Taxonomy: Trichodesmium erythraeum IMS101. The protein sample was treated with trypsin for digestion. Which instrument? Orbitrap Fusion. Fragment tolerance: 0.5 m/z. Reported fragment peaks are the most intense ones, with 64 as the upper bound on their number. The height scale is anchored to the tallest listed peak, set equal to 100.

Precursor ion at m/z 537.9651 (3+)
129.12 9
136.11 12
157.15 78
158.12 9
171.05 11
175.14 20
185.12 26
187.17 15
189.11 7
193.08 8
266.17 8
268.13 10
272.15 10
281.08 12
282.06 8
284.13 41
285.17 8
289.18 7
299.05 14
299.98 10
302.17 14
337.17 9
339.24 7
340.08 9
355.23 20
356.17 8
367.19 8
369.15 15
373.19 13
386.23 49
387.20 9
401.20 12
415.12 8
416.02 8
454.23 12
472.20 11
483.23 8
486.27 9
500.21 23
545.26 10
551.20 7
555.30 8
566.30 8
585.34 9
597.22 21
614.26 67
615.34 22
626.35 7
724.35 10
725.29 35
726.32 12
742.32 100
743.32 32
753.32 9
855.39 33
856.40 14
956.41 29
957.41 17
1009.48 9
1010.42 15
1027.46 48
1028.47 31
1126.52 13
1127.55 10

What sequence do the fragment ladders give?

In neutral form, the 3+ precursor at m/z 537.9651 has a mass of 1610.873 Da.

y ions read from the C-terminal end; the starting point is water plus a proton (19.018):
y1 175.14: +156.12 = R
y2 289.18: +114.04 = N
y3 386.23: +97.05 = P
y4 500.21: +113.98 = N
y5 614.26: +114.05 = N
y6 742.32: +128.06 = K/Q
y7 855.39: +113.07 = L/I
y8 956.41: +101.02 = T
y9 1027.46: +71.05 = A
y10 1126.52: +99.06 = V
How far from the last y ion to MH+? 485.36 = an unassigned stretch

Take a proton (1.007) as the start and read the b series from the N-terminus:
b2 185.12: +184.11 = perhaps A + L/I, or P + S (order unknown)
b3 272.15: +87.03 = S
b4 373.19: +101.04 = T
b5 486.27: +113.08 = L/I
b6 585.34: +99.07 = V

Result: (184.11 Da)STLVATL(K/Q)NNPNR, incomplete where a mass is shown. L = Leu or Ile.

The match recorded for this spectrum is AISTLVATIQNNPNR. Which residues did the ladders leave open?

- AI: calculated 184.121, observed 184.11
Total: 1610.874 Da calculated, 1610.873 Da from the precursor.

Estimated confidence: 99%
Annotation: 157.15: a2 or y1-H2O | 175.14: y1 | 185.12: b2 | 272.15: b3 | 289.18: y2 | 355.23: b4-H2O | 369.15: y3-NH3 | 373.19: b4 | 386.23: y3 | 387.20: y3 iso1 | 483.23: y4-NH3 | 486.27: b5 | 500.21: y4 | 585.34: b6 | 597.22: y5-NH3 | 614.26: y5 | 615.34: y5 iso1 | 724.35: y6-H2O | 725.29: y6-NH3 | 726.32: y6-NH3 iso1 | 742.32: y6 | 743.32: y6 iso1 | 855.39: y7 | 856.40: y7 iso1 | 956.41: y8 | 957.41: y8 iso1 | 1009.48: y9-H2O | 1010.42: y9-NH3 | 1027.46: y9 | 1028.47: y9 iso1 | 1126.52: y10 | 1127.55: y10 iso1